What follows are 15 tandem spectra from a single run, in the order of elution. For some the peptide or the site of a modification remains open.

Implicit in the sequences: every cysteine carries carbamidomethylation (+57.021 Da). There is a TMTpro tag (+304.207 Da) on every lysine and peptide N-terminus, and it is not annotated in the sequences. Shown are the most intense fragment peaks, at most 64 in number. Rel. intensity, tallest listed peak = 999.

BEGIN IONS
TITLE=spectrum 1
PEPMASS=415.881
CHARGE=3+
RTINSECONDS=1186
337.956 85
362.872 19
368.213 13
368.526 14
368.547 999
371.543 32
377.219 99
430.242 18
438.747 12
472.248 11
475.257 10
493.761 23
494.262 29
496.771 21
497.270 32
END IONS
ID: S[Phospho]TSRSAPR [less likely]; alternatively STS[Phospho]RSAPR [less likely]; alternatively ST[Phospho]SRSAPR [less likely]
These differ only in where the modification sits.
Neutral mass: 1244.621 Da
Fragment ions under the best match: y4 (430.242), b6-H3PO4 2+ (438.747)

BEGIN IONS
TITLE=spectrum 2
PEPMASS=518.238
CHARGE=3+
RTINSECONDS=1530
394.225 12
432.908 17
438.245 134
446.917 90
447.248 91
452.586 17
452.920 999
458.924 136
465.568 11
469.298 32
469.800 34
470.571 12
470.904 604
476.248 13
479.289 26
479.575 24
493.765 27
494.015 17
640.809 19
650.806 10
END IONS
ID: YYRS[Phospho]TS[Phospho]RR [less likely]; alternatively YYRST[Phospho]S[Phospho]RR [less likely]; alternatively YYRS[Phospho]T[Phospho]SRR [less likely]; alternatively YY[Phospho]RSTS[Phospho]RR [less likely]
These differ only in where the modification sits.
Neutral mass: 1551.692 Da
Fragment ions under the best match: b3 2+ (394.225), b7-H3PO4 2+ (640.809)

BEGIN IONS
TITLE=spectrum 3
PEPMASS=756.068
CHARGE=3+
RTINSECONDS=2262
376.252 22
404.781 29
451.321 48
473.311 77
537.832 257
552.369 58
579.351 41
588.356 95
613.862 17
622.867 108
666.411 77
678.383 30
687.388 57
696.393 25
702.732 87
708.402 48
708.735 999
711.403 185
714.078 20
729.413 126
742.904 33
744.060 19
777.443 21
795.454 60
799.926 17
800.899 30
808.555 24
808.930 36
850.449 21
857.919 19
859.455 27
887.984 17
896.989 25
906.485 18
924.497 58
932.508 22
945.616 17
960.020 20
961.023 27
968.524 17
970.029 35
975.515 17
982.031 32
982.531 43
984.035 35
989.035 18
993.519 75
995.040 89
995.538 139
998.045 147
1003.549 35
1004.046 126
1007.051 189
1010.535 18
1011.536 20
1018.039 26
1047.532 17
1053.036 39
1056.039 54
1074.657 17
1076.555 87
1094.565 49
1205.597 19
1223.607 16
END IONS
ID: AKHETS[Phospho]EENTK [more likely than not]; alternatively AKHET[Phospho]SEENTK [less likely]
These differ only in where the modification sits.
Neutral mass: 2265.182 Da
Fragment ions under the best match: y1 (451.321), y2 (552.369), y3 (666.411), y4 (795.454), y5 (924.497), b1 (376.252), b2 (808.555), b2 2+ (404.781), b3 (945.616), b3 2+ (473.311), b4 (1074.657), b4 2+ (537.832), b5 2+ (588.356), b8 2+ (800.899), b9 2+ (857.919), y4-H2O (777.443), y5-H2O (906.485), y6-H3PO4 (993.519), y7-H3PO4 (1094.565), y8-H3PO4 (1223.607), y10-H3PO4 2+ (896.989), b5-H2O 2+ (579.351), b6-H3PO4 2+ (622.867), b7-H3PO4 2+ (687.388), b9-H3PO4 2+ (808.930), b10-H3PO4 2+ (859.455)

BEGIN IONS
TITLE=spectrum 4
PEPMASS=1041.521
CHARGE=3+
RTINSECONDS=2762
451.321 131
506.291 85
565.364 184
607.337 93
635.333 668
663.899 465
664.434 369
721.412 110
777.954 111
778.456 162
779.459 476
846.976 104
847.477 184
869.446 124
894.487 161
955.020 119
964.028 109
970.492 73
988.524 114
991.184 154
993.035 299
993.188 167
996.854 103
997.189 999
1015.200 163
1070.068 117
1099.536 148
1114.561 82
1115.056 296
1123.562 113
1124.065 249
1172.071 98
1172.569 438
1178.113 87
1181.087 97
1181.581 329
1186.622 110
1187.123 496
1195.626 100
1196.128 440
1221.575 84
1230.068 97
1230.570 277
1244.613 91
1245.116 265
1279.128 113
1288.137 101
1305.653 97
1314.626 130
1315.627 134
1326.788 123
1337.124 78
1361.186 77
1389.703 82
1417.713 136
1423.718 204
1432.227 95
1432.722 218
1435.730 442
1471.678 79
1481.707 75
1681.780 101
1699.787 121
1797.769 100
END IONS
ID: SNEPHTETNSS[Phospho]IDKDDVNK [more likely than not]; alternatively SNEPHTETNS[Phospho]SIDKDDVNK [less likely]
These differ only in where the modification sits.
Neutral mass: 3121.541 Da
Fragment ions under the best match: y1 (451.321), y2 (565.364), y3 (664.434), y4 (779.459), y5 (894.487), y6 (1326.788), y6 2+ (663.899), y7 2+ (721.412), y8 2+ (777.954), y16 2+ (1244.613), b2 (506.291), b3 (635.333), b5 (869.446), b6 (970.492), b7 (1099.536), b9 (1314.626), b16 2+ (1230.068), y16-H3PO4 2+ (1195.626), b15-H3PO4 2+ (1123.562), b16-H3PO4 2+ (1181.087), a3 (607.337), y8 2+ iso1 (778.456), b15-H3PO4 2+ iso1 (1124.065), b16 2+ iso1 (1230.570), b9 iso1 (1315.627)

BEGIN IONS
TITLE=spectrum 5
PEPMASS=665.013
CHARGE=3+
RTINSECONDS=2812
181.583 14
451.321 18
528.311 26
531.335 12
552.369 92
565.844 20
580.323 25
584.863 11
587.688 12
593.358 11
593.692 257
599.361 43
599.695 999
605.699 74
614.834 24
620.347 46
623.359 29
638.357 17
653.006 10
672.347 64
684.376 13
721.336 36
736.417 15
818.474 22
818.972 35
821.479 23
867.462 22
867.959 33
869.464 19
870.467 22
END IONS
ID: PGS[Phospho]TKS[Phospho]DTK [almost certain]
Modified residues: phosphorylation on S3 and phosphorylation on S6 | Explained intensity: 16% | Cleavages seen: 4 of 8 | Neutral mass: 1992.017 Da
Fragment ions: y1 (451.321), y2 (552.369), y6 2+ (684.376), b5 2+ (580.323), b7 2+ (721.336), y4-H3PO4 (736.417), y5-H3PO4 2+ (584.863), b3-H3PO4 (528.311), b5-H3PO4 2+ (531.335), b6-H3PO4 2+ (614.834), b7-H3PO4 2+ (672.347)

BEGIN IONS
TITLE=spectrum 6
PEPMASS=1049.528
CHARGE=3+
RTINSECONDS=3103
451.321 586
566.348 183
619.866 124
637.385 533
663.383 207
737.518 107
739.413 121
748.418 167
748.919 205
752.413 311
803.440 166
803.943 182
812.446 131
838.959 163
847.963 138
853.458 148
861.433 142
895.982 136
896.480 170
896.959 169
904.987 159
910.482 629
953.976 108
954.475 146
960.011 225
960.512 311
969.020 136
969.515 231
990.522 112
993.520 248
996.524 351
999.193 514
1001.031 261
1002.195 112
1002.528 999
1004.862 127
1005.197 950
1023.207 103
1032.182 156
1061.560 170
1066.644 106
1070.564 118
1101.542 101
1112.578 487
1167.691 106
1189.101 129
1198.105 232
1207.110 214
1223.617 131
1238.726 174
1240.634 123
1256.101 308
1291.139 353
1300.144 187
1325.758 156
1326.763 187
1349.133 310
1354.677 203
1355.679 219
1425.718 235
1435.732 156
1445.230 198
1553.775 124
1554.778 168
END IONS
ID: KEEATASTS[Phospho]GAANQTTGTDADK [highly likely]; alternatively KEEATAST[Phospho]SGAANQTTGTDADK [less likely]
These differ only in where the modification sits.
Modified residues: phosphorylation on S9 | Explained intensity: 49% | Cleavages seen: 16 of 21 | Neutral mass: 3145.562 Da
Fragment ions under the best match: y1 (451.321), y2 (566.348), y3 (637.385), y4 (752.413), y5 (853.458), y6 (910.482), y8 (1112.578), y9 (1240.634), y10 (1354.677), y11 (1425.718), y13 (1553.775), b1 (737.518), b4 (1066.644), b5 (1167.691), b6 (1238.726), b6 2+ (619.866), b7 (1325.758), b7 2+ (663.383), b11 2+ (861.433), b12 2+ (896.959), b13 2+ (953.976), y7-H2O (993.520), y9-NH3 (1223.617), b9-H3PO4 2+ (748.418), b11-H3PO4 2+ (812.446), b12-H3PO4 2+ (847.963), b13-H3PO4 2+ (904.987), b14-H3PO4 2+ (969.020), b9-H3PO4 2+ iso1 (748.919), b13 2+ iso1 (954.475), b14-H3PO4 2+ iso1 (969.515), b7 iso1 (1326.763), y10 iso1 (1355.679), y13 iso1 (1554.778)

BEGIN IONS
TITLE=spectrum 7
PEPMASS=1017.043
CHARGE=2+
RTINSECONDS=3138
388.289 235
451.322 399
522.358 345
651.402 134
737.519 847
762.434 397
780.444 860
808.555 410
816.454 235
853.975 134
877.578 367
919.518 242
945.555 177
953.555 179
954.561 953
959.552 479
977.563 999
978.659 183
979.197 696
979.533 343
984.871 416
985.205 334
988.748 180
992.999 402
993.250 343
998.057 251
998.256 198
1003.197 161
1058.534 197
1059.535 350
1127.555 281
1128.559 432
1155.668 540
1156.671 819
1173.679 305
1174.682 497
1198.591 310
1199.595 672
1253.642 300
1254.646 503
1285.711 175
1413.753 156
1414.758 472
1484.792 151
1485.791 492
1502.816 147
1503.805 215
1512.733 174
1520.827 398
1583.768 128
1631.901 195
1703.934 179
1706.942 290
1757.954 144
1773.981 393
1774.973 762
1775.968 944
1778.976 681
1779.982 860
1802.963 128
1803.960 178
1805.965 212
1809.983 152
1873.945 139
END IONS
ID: KAS[Phospho]YDEEAK [almost certain]
Modified residues: phosphorylation on S3 | Explained intensity: 24% | Cleavages seen: 7 of 8 | Neutral mass: 2032.071 Da
Fragment ions: y1 (451.322), y2 (522.358), y3 (651.402), y4 (780.444), y6 (1058.534), b1 (737.519), b2 (808.555), b5 (1253.642), y4-H2O (762.434), y7-H3PO4 (1127.555), y8-H3PO4 (1198.591), b3-H3PO4 (877.578), b5-H3PO4 (1155.668), b7-H3PO4 (1413.753), b8-H3PO4 (1484.792)

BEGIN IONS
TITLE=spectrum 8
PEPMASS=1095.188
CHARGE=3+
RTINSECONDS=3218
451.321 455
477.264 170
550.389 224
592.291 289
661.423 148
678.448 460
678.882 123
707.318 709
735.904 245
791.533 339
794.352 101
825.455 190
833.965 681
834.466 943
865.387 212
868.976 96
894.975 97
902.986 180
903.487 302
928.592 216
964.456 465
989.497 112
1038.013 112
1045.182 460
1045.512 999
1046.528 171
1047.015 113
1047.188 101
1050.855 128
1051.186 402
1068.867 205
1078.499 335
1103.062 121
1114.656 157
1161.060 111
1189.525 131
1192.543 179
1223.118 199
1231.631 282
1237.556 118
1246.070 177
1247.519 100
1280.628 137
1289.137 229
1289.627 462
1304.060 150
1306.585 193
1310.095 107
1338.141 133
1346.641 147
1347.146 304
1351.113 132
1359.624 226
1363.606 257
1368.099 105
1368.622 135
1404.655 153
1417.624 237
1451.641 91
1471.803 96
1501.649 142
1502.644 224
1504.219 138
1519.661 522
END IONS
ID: GDDDSAVNNNGSS[Phospho]PVNNQGEHIQVK [highly likely]; alternatively GDDDSAVNNNGS[Phospho]SPVNNQGEHIQVK [less likely]
These differ only in where the modification sits.
Modified residues: phosphorylation on S13 | Explained intensity: 52% | Cleavages seen: 19 of 24 | Neutral mass: 3282.542 Da
Fragment ions under the best match: y1 (451.321), y2 (550.389), y3 (678.448), y4 (791.533), y5 (928.592), y7 (1114.656), y9 2+ (678.882), y10 2+ (735.904), y12 2+ (833.965), y15 2+ (989.497), y22 2+ (1346.641), b2 (477.264), b3 (592.291), b4 (707.318), b5 (794.352), b6 (865.387), b7 (964.456), b8 (1078.499), b9 (1192.543), b10 (1306.585), b11 (1363.606), y3-NH3 (661.423), y12-NH3 2+ (825.455), b13-H3PO4 (1519.661), y12 2+ iso1 (834.466), y22 2+ iso1 (1347.146)

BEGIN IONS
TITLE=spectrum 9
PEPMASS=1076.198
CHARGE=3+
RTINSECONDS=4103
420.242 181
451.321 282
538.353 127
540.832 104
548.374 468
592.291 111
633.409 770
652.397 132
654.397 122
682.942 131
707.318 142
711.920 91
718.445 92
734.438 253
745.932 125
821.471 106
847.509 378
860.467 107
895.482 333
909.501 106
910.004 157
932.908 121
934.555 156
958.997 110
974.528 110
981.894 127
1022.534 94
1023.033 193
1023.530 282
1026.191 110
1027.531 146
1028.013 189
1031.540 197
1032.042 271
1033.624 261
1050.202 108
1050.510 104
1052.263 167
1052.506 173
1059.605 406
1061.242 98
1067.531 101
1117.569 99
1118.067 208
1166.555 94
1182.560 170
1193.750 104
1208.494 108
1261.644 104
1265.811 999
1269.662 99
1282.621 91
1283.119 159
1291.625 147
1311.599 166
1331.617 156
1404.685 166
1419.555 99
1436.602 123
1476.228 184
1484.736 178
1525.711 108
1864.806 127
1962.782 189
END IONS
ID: DGNDS[Phospho]SSEELDNTNVPTSKPK [about even]; alternatively DGNDSS[Phospho]SEELDNTNVPTSKPK [less likely]; alternatively DGNDSSS[Phospho]EELDNTNVPTSKPK [less likely]
These differ only in where the modification sits.
Neutral mass: 3225.572 Da
Fragment ions under the best match: y1 (451.321), y2 (548.374), y6 (1265.811), y6 2+ (633.409), y7 2+ (682.942), y10 2+ (847.509), b1 (420.242), y18-H3PO4 2+ (1269.662), b19-NH3 2+ (1331.617), PTSK internal (718.445)

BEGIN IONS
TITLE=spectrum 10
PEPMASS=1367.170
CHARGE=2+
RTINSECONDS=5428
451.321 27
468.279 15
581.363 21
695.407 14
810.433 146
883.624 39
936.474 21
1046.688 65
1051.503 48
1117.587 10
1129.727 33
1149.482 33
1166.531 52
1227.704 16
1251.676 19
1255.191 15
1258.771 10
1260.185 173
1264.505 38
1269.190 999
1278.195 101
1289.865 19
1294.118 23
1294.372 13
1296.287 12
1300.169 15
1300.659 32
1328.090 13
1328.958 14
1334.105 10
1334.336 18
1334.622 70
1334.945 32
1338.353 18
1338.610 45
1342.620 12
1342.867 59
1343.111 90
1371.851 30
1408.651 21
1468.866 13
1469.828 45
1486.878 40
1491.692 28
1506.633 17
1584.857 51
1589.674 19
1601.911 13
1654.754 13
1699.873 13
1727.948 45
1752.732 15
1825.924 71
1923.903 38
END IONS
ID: YINDGS[Phospho]DDLET[Phospho]YKK [almost certain]
Modified residues: phosphorylation on S6 and phosphorylation on T11 | Explained intensity: 33% | Cleavages seen: 11 of 13 | Neutral mass: 2732.325 Da
Fragment ions: y1 (451.321), y2 (883.624), y3 (1046.688), y4 (1227.704), y6 (1469.828), y7 (1584.857), y8 (1699.873), y10 (1923.903), b1 (468.279), b2 (581.363), b3 (695.407), b4 (810.433), b7 (1149.482), b8 (1264.505), b10 (1506.633), y4-H3PO4 (1129.727), y5-H3PO4 (1258.771), y6-H3PO4 (1371.851), y7-H3PO4 (1486.878), y8-H3PO4 (1601.911), y10-H3PO4 (1825.924), b6-H3PO4 (936.474), b7-H3PO4 (1051.503), b8-H3PO4 (1166.531), b10-H3PO4 (1408.651), b11-H3PO4 (1589.674), b12-H3PO4 (1752.732)

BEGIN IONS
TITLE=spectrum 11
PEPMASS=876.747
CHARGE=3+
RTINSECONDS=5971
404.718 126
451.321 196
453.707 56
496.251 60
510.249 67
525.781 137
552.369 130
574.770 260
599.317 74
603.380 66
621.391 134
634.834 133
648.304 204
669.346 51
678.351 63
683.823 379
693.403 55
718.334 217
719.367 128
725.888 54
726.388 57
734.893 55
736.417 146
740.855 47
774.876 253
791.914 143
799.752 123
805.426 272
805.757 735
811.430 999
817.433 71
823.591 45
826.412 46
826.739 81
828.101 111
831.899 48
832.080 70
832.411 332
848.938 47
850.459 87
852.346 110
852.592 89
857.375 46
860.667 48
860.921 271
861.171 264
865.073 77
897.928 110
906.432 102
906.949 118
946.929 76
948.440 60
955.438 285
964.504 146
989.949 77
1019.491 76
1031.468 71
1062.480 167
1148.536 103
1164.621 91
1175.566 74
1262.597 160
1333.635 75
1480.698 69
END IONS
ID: RYS[Phospho]DIEFASLNNDS[Phospho]TK [almost certain]
Modified residues: phosphorylation on S3 and phosphorylation on S14 | Explained intensity: 52% | Cleavages seen: 12 of 15 | Neutral mass: 2627.219 Da
Fragment ions: y1 (451.321), y2 (552.369), y3 (719.367), y5 (948.440), y6 (1062.480), y7 (1175.566), y8 (1262.597), y9 (1333.635), y10 (1480.698), y10 2+ (740.855), b4 2+ (453.707), b5 (1019.491), b5 2+ (510.249), b6 (1148.536), b6 2+ (574.770), b7 2+ (648.304), b8 2+ (683.823), b12 2+ (897.928), b13 2+ (955.438), y3-H3PO4 (621.391), y4-H3PO4 (736.417), y5-H3PO4 (850.459), y6-H3PO4 (964.504), y8-H3PO4 (1164.621), b3-H3PO4 (693.403), b4-H3PO4 2+ (404.718), b6-H3PO4 2+ (525.781), b7-H3PO4 2+ (599.317), b8-H3PO4 2+ (634.834), b9-H3PO4 2+ (678.351), b9-H2O 2+ (718.334), b10-H3PO4 2+ (734.893), b10-H2O 2+ (774.876), b11-H3PO4 2+ (791.914), b11-H2O 2+ (831.899), b12-H3PO4 2+ (848.938), b13-NH3 2+ (946.929), b14-H3PO4 2+ (989.949)

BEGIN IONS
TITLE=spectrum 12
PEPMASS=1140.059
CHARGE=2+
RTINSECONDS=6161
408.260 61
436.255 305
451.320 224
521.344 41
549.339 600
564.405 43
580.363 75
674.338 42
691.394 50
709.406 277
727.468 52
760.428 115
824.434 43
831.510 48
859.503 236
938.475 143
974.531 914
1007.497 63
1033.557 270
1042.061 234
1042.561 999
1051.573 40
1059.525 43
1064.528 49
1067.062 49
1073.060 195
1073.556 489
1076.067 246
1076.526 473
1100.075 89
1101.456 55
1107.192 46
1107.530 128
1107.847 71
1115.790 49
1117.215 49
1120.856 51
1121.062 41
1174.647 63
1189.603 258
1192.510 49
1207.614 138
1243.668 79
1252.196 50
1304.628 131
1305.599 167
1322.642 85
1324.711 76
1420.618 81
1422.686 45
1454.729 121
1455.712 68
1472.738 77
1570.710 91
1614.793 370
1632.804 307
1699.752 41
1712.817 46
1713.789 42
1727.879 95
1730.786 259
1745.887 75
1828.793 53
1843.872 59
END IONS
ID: MLPNVDISS[Phospho]NDEEK [almost certain]
Modified residues: phosphorylation on S9 | Explained intensity: 49% | Cleavages seen: 12 of 13 | Neutral mass: 2278.103 Da
Fragment ions: y1 (451.320), y2 (580.363), y3 (709.406), y4 (824.434), y5 (938.475), y7 (1192.510), y8 (1305.599), y9 (1420.618), y12 (1730.786), y13 (1843.872), b1 (436.255), b2 (549.339), b4 (760.428), b5 (859.503), b6 (974.531), b8 (1174.647), b11 (1570.710), b12 (1699.752), b13 (1828.793), y3-H2O (691.394), y6-H3PO4 (1007.497), y8-H3PO4 (1207.614), y9-H3PO4 (1322.642), y12-H3PO4 (1632.804), y13-H3PO4 (1745.887), b9-H3PO4 (1243.668), b11-H3PO4 (1472.738), a1 (408.260), a2 (521.344), a5 (831.510)

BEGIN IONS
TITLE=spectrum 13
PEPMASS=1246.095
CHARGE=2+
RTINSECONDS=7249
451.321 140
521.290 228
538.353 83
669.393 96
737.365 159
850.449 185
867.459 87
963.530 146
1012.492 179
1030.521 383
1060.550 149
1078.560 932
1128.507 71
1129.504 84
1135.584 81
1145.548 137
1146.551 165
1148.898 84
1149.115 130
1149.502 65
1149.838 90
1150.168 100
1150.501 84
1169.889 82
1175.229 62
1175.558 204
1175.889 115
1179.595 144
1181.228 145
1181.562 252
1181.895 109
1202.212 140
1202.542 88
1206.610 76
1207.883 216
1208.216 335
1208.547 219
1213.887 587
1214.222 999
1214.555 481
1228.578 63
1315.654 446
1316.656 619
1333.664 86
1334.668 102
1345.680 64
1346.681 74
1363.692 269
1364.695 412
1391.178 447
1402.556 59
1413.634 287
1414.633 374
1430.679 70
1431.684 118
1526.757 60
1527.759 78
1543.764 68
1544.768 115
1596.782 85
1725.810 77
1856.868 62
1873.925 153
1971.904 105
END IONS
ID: TDSEILDGLDYS[Phospho]EMSK [almost certain]
Modified residues: phosphorylation on S12 | Explained intensity: 50% | Cleavages seen: 11 of 15 | Neutral mass: 2490.175 Da
Fragment ions: y1 (451.321), y2 (538.353), y3 (669.393), y6 (1128.507), y9 (1413.634), b2 (521.290), b4 (737.365), b5 (850.449), b6 (963.530), b7 (1078.560), b8 (1135.584), b10 (1363.692), b11 (1526.757), y5-H3PO4 (867.459), y6-H3PO4 (1030.521), y7-H3PO4 (1145.548), y9-H3PO4 (1315.654), y10-H3PO4 (1430.679), y11-H3PO4 (1543.764), b7-H2O (1060.550), b10-H2O (1345.680), y6 iso1 (1129.504), y7-H3PO4 iso1 (1146.551), y9-H3PO4 iso1 (1316.656), b10-H2O iso1 (1346.681), b10 iso1 (1364.695), y9 iso1 (1414.633), y10-H3PO4 iso1 (1431.684), b11 iso1 (1527.759), y11-H3PO4 iso1 (1544.768)

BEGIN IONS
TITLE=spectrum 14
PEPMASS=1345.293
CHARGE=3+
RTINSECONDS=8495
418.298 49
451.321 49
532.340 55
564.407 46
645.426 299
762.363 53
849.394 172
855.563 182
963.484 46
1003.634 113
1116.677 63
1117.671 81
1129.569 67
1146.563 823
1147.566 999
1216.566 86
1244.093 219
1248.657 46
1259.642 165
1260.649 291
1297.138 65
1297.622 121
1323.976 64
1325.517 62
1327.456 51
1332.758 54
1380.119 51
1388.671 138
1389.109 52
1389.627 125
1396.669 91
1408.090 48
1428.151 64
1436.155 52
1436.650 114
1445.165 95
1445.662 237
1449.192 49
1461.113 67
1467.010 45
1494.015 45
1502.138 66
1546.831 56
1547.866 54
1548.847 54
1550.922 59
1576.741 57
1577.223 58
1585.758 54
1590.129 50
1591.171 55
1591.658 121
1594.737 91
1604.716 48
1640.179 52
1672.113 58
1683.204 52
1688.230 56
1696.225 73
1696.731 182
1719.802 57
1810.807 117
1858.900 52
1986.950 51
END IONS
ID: INIPIFNSQTNTEEDTNNS[Phospho]EELPSLSSEEIER [less likely]; alternatively INIPIFNS[Phospho]QTNTEEDTNNSEELPSLSSEEIER [less likely]; alternatively INIPIFNSQTNTEEDT[Phospho]NNSEELPSLSSEEIER [less likely]; alternatively INIPIFNSQTNT[Phospho]EEDTNNSEELPSLSSEEIER [less likely]
These differ only in where the modification sits.
Neutral mass: 4032.857 Da
Fragment ions under the best match: y6 (762.363), y7 (849.394), y10 (1146.563), y11 (1259.642), b1 (418.298), b2 (532.340), b3 (645.426), b5 (855.563), b7 (1116.677), b7 iso1 (1117.671), y10 iso1 (1147.566)

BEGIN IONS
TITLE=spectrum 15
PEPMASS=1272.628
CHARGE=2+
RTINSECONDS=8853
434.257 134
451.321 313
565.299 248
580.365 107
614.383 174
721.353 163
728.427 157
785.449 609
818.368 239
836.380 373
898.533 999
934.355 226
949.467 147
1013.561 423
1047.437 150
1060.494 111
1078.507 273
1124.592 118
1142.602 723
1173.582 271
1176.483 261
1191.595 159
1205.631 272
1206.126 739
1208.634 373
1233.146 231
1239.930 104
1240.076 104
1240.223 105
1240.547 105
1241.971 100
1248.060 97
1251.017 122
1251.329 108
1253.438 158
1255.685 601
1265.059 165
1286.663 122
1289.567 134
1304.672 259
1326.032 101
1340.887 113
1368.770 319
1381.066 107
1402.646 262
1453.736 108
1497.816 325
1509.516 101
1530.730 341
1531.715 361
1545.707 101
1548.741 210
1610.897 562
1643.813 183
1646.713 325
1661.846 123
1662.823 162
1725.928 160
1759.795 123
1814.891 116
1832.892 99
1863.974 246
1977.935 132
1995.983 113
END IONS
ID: EMSS[Phospho]DIEIIEDIGNYK [more likely than not]; alternatively EMS[Phospho]SDIEIIEDIGNYK [less likely]
These differ only in where the modification sits.
Neutral mass: 2543.241 Da
Fragment ions under the best match: y1 (451.321), y2 (614.383), y3 (728.427), y4 (785.449), y5 (898.533), y6 (1013.561), y7 (1142.602), y8 (1255.685), y9 (1368.770), y10 (1497.816), y11 (1610.897), y12 (1725.928), b1 (434.257), b2 (565.299), b5 (934.355), b6 (1047.437), b7 (1176.483), b8 (1289.567), b9 (1402.646), b11 (1646.713), b12 (1759.795), y7-H2O (1124.592), b4-H3PO4 (721.353), b5-H3PO4 (836.380), b6-H3PO4 (949.467), b7-H3PO4 (1078.507), b8-H3PO4 (1191.595), b9-H3PO4 (1304.672), b11-H3PO4 (1548.741), b14-H3PO4 (1832.892)

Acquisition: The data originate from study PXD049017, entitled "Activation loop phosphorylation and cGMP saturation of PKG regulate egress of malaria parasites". Species of origin: Plasmodium falciparum 3D7. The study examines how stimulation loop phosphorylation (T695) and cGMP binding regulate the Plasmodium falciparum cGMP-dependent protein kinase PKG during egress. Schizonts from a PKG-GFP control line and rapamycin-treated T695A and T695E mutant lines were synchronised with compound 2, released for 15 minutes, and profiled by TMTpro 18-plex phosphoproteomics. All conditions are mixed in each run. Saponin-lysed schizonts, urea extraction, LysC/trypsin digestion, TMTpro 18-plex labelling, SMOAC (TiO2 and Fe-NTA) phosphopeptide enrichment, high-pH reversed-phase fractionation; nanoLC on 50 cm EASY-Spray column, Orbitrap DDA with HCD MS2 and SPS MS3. Recorded for this sample: strain: 3D7; material: schizonts; treatment: compound 2 for 2 h then washout for 15 min; extract: phosphopeptides (SMOAC TiO2 and Fe-NTA), high pH reversed-phase fraction; tmt mix: PKG-GFP control, pkg T695A and pkg T695E lines (rapamycin treated), 3 biological x 2 technical replicates; fraction: 4. Proteins were subjected to digestion with trypsin. Instrument = Orbitrap Eclipse; fragmentation = CID.